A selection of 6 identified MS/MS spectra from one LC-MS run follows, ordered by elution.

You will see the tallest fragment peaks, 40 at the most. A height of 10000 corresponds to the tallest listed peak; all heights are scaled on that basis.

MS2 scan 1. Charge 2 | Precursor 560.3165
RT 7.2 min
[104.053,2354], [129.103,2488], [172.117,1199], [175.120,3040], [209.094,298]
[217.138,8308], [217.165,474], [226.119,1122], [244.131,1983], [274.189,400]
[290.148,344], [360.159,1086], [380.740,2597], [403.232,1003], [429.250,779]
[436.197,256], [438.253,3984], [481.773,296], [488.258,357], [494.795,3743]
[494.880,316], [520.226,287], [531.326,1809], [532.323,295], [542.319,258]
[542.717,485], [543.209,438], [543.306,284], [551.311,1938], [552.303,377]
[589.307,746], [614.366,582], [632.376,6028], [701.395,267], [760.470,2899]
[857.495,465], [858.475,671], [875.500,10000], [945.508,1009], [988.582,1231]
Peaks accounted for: 175.12 y1 +R, 290.15 y2 +D, 403.23 y3 +L, 531.33 y4 +K, 632.38 y5 +T, 760.47 y6 +K, 380.74 y6(2+), 875.50 y7 +D, 438.25 y7(2+), 988.58 y8 +I, 494.80 y8(2+), 360.16 b3 +MID, 488.26 b4 +K, 589.31 b5 +T, 945.51 b8 +KLD, 614.37 y5-H2O, 857.50 y7-H2O, 858.48 y7-NH3, 429.25 y7-H2O(2+), 217.14 a2, 551.31 prec-H2O(2+), 244.13 internal DK, 104.05 immonium M
Top candidate: MIDKTKLDR
Est. probability: 99%
Intensity explained: 86%
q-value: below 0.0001
From protein: Uncharacterized protein (C3Y92_13795, A0A4P6HM06)
Residues the ladder does not order: none

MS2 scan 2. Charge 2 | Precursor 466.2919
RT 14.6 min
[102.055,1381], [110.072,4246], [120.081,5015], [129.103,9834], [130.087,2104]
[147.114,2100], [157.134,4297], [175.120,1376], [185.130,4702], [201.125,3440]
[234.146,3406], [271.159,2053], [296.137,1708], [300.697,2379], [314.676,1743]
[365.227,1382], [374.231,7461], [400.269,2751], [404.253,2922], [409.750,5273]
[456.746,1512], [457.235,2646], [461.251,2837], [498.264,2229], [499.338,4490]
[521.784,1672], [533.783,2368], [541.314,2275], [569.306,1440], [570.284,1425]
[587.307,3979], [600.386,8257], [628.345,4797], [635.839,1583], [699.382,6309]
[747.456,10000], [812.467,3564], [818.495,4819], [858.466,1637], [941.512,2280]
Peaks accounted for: 175.12 y1 +R, 400.27 y3 +KP, 499.34 y4 +V, 600.39 y5 +T, 300.70 y5(2+), 747.46 y6 +F, 374.23 y6(2+), 818.50 y7 +A, 409.75 y7(2+), 185.13 b2 +IA, 365.23 y6-H2O(2+), 157.13 a2, 201.13 internal TV, 120.08 immonium F
Top candidate: IAFTVKPR
Est. probability: 99%
Intensity explained: 47%
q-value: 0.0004
From protein: Response regulatory domain-containing protein (C3Y92_11770, A0A4P6HL47)
Residues the ladder does not order: K6-P7
Probably mixed in: KDLTELASHAVSK [z=3] - 147.11 y1, 234.15 y2, 404.25 y4, 541.31 y5, 587.31 b5, 628.35 y6, 699.38 y7, 812.47 y8, 858.47 b8, 941.51 y9

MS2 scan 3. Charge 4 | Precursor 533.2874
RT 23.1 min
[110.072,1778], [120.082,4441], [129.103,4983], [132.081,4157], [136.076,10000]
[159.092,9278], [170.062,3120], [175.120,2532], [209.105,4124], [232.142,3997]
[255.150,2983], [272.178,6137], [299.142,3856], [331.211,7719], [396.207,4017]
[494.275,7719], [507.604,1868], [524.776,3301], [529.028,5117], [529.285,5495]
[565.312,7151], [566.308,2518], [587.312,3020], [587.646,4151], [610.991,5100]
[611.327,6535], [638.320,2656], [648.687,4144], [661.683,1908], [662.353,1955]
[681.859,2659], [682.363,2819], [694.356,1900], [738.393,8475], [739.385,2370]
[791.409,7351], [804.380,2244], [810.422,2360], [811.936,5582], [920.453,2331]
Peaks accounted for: 175.12 y1 +R, 232.14 y2 +G, 331.21 y3 +V, 494.28 y4 +Y, 565.31 y5 +A, 694.36 y6 +E, 791.41 y7 +P, 396.21 y7(2+), 920.45 y8 +E, 524.78 y9(2+) +K, 681.86 y12(2+) +GEK, 811.94 y14(2+) +FL, 587.31 y15(3+) +H, 610.99 y16(3+) +A, 648.69 y17(3+) +L, 810.42 b14-NH3(2+), 272.18 a2, 529.03 prec-NH3(4+), 209.11 internal AH, 110.07 immonium H, 120.08 immonium F, 136.08 immonium Y, 159.09 immonium W, 587.65 y15(3+)+i, 611.33 y16(3+)+i, 682.36 y12(2+)+i
Top candidate: WLAHFLGEKKEPEAYVGR
Est. probability: 99%
Intensity explained: 72%
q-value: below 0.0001
From protein: Chemotaxis protein (C3Y92_18245, A0A4P6HP75)
Residues the ladder does not order: F5-L6, G7-K9

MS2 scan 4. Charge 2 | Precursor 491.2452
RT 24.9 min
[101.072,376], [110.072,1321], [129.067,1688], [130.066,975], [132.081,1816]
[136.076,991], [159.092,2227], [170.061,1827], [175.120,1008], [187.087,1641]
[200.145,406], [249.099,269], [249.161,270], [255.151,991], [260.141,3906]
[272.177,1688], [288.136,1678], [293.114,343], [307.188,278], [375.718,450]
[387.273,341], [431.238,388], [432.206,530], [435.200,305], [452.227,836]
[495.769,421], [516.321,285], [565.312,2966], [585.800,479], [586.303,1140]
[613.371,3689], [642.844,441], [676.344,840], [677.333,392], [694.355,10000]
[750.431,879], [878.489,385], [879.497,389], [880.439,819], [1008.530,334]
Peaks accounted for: 175.12 y1 +R, 452.23 y3 +NY, 565.31 y4 +L, 694.36 y5 +E, 880.44 y6 +W, 288.14 b2 +TW, 435.20 y3-NH3, 676.34 y5-H2O, 677.33 y5-NH3, 432.21 y6-NH3(2+), 260.14 a2, 136.08 immonium Y, 159.09 immonium W
Top candidate: TWELNYR
Est. probability: 99%
Intensity explained: 53%
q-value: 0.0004
From protein: WbqC family protein (C3Y92_20085, A0A4P6HQJ1)
Residues the ladder does not order: N5-Y6

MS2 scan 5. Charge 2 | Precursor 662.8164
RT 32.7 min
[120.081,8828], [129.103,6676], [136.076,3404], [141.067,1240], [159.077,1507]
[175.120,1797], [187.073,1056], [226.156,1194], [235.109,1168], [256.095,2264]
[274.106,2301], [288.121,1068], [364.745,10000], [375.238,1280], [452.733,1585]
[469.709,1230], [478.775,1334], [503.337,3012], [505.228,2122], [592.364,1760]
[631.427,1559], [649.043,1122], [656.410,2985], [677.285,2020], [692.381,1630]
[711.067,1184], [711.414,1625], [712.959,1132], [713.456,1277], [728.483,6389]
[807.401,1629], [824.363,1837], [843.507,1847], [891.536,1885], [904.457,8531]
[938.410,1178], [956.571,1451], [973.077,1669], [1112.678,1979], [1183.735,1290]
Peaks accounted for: 175.12 y1 +R, 692.38 y6, 807.40 y7 +D, 904.46 y8 +P, 452.73 y8(2+), 159.08 b2 +GT, 274.11 b3 +D, 141.07 b2-H2O, 256.10 b3-H2O, 120.08 immonium F
Top candidate: GTDFPDFAEGLR
Est. probability: 99%
Intensity explained: 32%
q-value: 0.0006
From protein: Twitching motility protein (C3Y92_17085, A0A4V0YR78)
Residues the ladder does not order: G1-T2, F7-L11

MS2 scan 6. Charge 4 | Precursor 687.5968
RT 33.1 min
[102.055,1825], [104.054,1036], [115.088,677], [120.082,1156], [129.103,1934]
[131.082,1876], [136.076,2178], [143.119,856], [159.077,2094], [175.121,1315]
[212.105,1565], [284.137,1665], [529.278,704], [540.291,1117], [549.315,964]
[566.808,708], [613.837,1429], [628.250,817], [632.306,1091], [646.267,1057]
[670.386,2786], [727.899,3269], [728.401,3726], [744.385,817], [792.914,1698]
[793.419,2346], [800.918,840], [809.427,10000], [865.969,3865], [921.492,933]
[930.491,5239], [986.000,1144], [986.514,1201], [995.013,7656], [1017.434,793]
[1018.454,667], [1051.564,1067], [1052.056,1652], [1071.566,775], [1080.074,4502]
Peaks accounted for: 175.12 y1 +R, 549.32 y8(2+), 613.84 y9(2+) +E, 670.39 y10(2+) +I, 727.90 y11(2+) +D, 809.43 y12(2+) +Y, 865.97 y13(2+) +I, 930.49 y14(2+) +E, 995.01 y15(2+) +E, 1051.56 y16(2+) +I, 1080.07 y17(2+) +G, 159.08 b2 +AS, 646.27 b9, 1017.43 b12 +IEE, 800.92 y12-NH3(2+), 921.49 y14-H2O(2+), 986.00 y15-H2O(2+), 986.51 y15-NH3(2+), 1071.57 y17-NH3(2+), 212.11 b3-H2O, 628.25 b9-H2O, 131.08 a2, 102.06 immonium E, 104.05 immonium M, 120.08 immonium F, 136.08 immonium Y, 728.40 y11(2+)+i
Top candidate: ASAGGGGMGIEEIYDIEQFKTVYRR
Est. probability: 99%
Intensity explained: 80%
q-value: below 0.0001
From protein: biotin carboxylase (C3Y92_14710, A0A4P6HSN2)
Residues the ladder does not order: A1-S2, A3-M8, Q18-R24

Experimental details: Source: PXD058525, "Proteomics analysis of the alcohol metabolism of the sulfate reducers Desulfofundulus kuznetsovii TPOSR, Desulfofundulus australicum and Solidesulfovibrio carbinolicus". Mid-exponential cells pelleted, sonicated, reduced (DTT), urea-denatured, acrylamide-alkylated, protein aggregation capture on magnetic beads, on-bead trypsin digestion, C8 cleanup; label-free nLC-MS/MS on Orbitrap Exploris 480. Experimental condition: material: cells; genotype: wild type; treatment: electron donor: ethanol; dose: 20 mM; medium: sulfate basal medium with cobalt and vitamin B12; time: mid-exponential phase. The enzyme used for digestion was trypsin. Which instrument and fragmentation? Orbitrap Exploris 480 and HCD.